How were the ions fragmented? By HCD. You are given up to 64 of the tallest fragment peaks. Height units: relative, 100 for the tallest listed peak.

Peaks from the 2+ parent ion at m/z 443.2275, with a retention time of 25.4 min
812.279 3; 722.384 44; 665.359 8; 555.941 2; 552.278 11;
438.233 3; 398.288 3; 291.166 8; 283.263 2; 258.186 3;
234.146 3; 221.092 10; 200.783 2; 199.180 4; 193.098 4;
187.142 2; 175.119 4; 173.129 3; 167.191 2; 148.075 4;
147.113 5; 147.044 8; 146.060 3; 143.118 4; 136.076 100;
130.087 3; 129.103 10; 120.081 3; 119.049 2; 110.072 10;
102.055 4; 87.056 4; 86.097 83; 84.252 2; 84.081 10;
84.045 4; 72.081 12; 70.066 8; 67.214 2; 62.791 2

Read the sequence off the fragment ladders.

Since the precursor at m/z 443.2275 has charge 2+, its neutral mass is 884.440 Da.

y ladder from the C-terminus, baseline water + proton = 19.018:
y1 147.113: +128.095 = K
y2 234.146: +87.033 = S
y3 291.166: +57.020 = G
y4 438.233: +147.067 = F
y5 552.278: +114.045 = N
y6 665.359: +113.081 = L/I
y7 722.384: +57.025 = G
Whole peptide (MH+) minus the last y ion: 163.06 = Y

The peptide in the match is YGLNFGSK, at 884.439 Da by calculation. The ladders do not distinguish L from I.

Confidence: confident
Peak identities: 84.081 -> K-NH3 immonium, 86.097 -> L/I immonium, 87.056 -> N immonium, 120.081 -> F immonium, 129.103 -> y1-H2O, 130.087 -> y1-NH3, 136.076 -> Y immonium, 147.113 -> y1, 193.098 -> a2, 221.092 -> b2, 234.146 -> y2, 291.166 -> y3, 438.233 -> y4, 552.278 -> y5, 665.359 -> y6, 722.384 -> y7